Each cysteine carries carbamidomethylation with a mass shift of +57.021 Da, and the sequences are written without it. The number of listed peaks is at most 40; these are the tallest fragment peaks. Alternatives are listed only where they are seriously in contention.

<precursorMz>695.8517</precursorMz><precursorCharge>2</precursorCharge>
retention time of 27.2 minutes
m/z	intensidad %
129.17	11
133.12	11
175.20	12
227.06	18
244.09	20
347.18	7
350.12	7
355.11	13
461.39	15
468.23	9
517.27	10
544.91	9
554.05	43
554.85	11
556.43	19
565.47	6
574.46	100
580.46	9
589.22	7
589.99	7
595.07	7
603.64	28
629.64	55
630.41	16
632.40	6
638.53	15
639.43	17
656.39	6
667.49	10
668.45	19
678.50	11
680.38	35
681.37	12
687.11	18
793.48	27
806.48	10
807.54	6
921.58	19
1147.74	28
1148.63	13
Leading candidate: DQPEKIYVQDR - confident, 99%
Elemental formula: C60H95N17O21
Calculated mass: 1389.6888 Da
Precursor neutral mass: 1389.689 Da
Peak identities: y1 (175.20), y4 (517.27), y5 (680.38), y6 (793.48), y7 (921.58), y7++ (461.39), y9 (1147.74), y9++ (574.46), y10++ (638.53), b2 (244.09), y9-H2O++ (565.47), y10-H2O++ (629.64), b2-NH3 (227.06), precursor-H2O++ (687.11), y5 iso1 (681.37), y9 iso1 (1148.63)

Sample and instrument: The origin of the sample is Methylorubrum extorquens PA1. Sample conditions: strain: PA1; material: bacterial cells. The protease used was trypsin. Acquisition: HCD on Orbitrap Fusion. Fragments were measured at unit resolution, so match them within 0.5 m/z.